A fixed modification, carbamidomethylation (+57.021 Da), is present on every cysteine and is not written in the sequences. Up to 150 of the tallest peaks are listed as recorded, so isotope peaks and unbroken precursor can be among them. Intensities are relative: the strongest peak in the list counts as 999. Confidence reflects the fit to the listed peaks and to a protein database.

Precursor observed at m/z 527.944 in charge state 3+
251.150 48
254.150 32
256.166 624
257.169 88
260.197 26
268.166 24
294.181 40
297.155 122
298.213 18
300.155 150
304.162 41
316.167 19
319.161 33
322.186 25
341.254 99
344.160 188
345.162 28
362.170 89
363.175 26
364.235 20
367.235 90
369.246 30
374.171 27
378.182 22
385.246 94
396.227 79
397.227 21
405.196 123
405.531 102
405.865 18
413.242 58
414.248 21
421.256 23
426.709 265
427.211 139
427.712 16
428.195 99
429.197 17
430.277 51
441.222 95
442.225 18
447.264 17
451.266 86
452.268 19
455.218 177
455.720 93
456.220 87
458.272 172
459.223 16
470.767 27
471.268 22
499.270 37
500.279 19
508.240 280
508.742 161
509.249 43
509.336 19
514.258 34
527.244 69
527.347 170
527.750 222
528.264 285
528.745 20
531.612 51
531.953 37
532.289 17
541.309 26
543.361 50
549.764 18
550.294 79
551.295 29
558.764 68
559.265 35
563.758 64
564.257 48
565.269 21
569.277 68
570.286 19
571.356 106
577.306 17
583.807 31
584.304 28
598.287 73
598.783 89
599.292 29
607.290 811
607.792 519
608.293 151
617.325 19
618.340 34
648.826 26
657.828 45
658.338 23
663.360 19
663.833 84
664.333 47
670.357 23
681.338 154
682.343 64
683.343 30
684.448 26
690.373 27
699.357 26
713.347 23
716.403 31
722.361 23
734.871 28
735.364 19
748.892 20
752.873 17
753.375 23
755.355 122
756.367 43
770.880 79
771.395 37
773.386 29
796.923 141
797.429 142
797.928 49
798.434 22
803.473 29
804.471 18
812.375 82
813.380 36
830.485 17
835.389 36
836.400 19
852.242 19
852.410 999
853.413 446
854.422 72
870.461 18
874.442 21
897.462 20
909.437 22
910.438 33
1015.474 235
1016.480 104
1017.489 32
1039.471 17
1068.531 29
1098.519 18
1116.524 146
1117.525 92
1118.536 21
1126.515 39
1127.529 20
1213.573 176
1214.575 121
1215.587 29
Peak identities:
ion	m/z
y2 +ER	304.162
y3 +H	441.222
y4 +Q	569.277
y5 +W	755.355
y5++	378.182
y6 +P	852.410
y6++	426.709
y7 +Y	1015.474
y7++	508.240
y8 +T	1116.524
y8++	558.764
y9 +P	1213.573
y9++	607.290
y10++ +L	663.833
y11++ +A	699.357
y12++ +A	734.871
b3 +LAA	256.166
b4 +L	369.246
y6-NH3	835.389
y8-H2O	1098.519
y8-H2O++	549.764
y9-H2O++	598.287
y9-NH3++	598.783
a4	341.254
internal PTY-H2O	344.160
internal PTY	362.170
internal PTYP	459.223
b3 iso1	257.169
internal PTY-H2O iso1	345.162
internal PTY iso1	363.175
y6++ iso1	427.211
y6++ iso2	427.712
y3 iso1	442.225
y7++ iso1	508.742
y8++ iso1	559.265
y4 iso1	570.286
y9++ iso1	607.792
y9++ iso2	608.293
y10++ iso1	664.333
y6 iso1	853.413
y6 iso2	854.422
y7 iso1	1016.480
y7 iso2	1017.489
y8 iso1	1117.525
y8 iso2	1118.536
y9 iso1	1214.575
y9 iso2	1215.587
Call: LAALPTYPWQHER
Match probability: 99%
Formula: C74H108N20O19
Matched intensity: 57%
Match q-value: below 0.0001
Protein's organism: Myxococcus xanthus
Stretches of unproven order: E12-R13

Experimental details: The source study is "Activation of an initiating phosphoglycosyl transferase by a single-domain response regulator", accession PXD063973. The sample derives from Myxococcus xanthus DK 1622. Conditions of this sample: strain: DK1622 background; material: cells. The proteins had been digested by trypsin. Instrument: Orbitrap Exploris 480; fragmentation: HCD.